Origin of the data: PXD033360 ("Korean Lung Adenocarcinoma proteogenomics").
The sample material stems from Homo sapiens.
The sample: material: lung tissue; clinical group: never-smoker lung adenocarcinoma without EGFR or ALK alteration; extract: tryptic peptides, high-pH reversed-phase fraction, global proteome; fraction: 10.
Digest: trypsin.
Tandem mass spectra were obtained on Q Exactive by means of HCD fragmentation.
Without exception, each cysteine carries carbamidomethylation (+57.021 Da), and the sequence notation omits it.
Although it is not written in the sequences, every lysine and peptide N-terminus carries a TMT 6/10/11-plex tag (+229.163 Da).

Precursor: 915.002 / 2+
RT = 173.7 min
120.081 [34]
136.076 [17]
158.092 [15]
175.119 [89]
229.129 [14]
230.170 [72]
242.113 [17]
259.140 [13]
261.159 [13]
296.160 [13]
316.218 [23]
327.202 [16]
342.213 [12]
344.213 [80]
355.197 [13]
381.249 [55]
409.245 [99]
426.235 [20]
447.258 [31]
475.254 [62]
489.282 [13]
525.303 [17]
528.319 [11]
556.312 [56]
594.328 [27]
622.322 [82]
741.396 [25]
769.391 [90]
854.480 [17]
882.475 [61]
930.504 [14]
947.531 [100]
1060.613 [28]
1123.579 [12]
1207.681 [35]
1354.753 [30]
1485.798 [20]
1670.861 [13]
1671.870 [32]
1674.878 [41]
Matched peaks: 947.53 = y9 | 769.39 = b4 | 175.12 = y1 | 622.32 = b3 | 344.21 = b1 | 230.17 = cleaved tag | 475.25 = b2 | 882.48 = b5 | 1207.68 = y11 | 120.08 = Imm-F | 447.26 = a2 | 1354.75 = y12 | 1060.61 = y10 | 594.33 = a3 | 741.40 = a4 | 316.22 = a1 | 426.24 = int PSGLA | 1485.80 = y13 | 242.11 = int PSG | 525.30 = int PSGLAV | 854.48 = a5 | 158.09 = y1-17 | 930.50 = y9-17 | 355.20 = int IPSG | 259.14 = y2-17 | 261.16 = int FI | 1123.58 = b8
Possible identities: {"NMFFIPSGLAVFTR": "99%"}
Modified residues: only the fixed ones | Formula: C84[13C]4H134N19[15N]O20S | Explained intensity: 73% | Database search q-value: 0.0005 | From protein: Constitutive coactivator of peroxisome proliferator-activated receptor gamma (FAM120B, Q96EK7) | Residues: 129-142 | Organism: Homo sapiens | Neutral mass: 1827.989 Da